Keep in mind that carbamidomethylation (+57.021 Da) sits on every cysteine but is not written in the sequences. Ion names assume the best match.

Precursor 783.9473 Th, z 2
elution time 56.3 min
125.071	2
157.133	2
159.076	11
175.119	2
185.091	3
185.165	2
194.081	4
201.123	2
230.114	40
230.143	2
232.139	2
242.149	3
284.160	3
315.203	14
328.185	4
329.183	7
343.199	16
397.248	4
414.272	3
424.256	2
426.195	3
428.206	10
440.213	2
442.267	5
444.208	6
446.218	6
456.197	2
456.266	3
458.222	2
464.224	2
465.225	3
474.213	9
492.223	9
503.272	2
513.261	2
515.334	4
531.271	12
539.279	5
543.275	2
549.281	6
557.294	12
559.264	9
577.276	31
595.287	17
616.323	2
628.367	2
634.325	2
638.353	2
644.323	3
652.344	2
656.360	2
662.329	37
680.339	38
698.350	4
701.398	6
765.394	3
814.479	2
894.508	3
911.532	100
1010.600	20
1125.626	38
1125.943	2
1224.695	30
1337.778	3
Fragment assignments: y1 +R at 175.119, y2 +G at 232.139, y5 +GLL at 515.334, y8 +VGE[Methyl] at 814.479, y9 +P at 911.532, y9++ at 456.266, y10 +V at 1010.600, y11 +D at 1125.626, y12 +V at 1224.695, y13 +I at 1337.778, b2 +TG at 159.076, b3 +A at 230.114, b4 +I at 343.199, b5 +V at 442.267, b6 +D at 557.294, b7 +V at 656.360, y9-NH3 at 894.508, b5-H2O at 424.256, b6-H2O at 539.279, b7-H2O at 638.353, a4 at 315.203, a5 at 414.272, a7 at 628.367, int. GAI at 242.149, int. IVD at 328.185
Ranked matches:
  TGAIVDVPVGE[Methyl]GLLGR | 45%
Precursor neutral mass: 1565.880 Da

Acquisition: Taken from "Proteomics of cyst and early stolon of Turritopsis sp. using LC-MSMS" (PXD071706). Proteomic comparison of mechanical injury-induced cysts and early stolons of the immortal jellyfish Turritopsis sp., focusing on extracellular signal sensing and translation initiation. Three biological replicates of each stage were analysed label-free. Recorded for this sample: organism: Turritopsis sp; material: cyst; treatment: mechanical injury. The proteins had been digested by trypsin. Mass spectrometer: LTQ Orbitrap. Fragmentation method: HCD.